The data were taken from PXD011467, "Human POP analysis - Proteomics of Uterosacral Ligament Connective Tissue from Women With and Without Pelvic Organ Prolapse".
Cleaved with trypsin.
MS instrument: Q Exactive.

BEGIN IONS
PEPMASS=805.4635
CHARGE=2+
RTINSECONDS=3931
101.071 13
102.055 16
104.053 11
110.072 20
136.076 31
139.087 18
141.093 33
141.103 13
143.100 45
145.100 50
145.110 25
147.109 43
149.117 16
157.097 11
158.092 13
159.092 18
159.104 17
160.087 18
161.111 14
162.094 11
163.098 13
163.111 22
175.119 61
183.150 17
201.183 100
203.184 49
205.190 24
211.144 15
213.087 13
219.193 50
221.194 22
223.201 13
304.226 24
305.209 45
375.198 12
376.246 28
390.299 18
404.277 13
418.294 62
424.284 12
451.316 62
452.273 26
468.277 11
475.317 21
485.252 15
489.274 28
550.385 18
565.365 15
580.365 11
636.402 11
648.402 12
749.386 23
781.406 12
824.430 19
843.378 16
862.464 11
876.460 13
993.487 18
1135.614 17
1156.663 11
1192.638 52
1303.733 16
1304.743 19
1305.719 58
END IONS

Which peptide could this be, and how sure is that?
[iTRAQ8plex]-IGPITPLEFYR (high, 98%)

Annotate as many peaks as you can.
{"418.294": "b(1)", "175.119": "y(1)", "1192.638": "y(10)", "136.076": "imm Y", "475.317": "b(2)", "824.430": "y(6)", "390.299": "a(1)", "1135.614": "y(9)", "102.055": "imm E", "485.252": "y(3)", "158.092": "y(1)-17"}

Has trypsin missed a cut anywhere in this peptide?
Missed cleavages: none.

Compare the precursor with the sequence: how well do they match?
Against the calculated m/z of 805.4664, the error is -3.6 ppm.

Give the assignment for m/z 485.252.
m/z 485.252 is assigned as y(3), that is, the last 3 residues (FYR), charge 1+.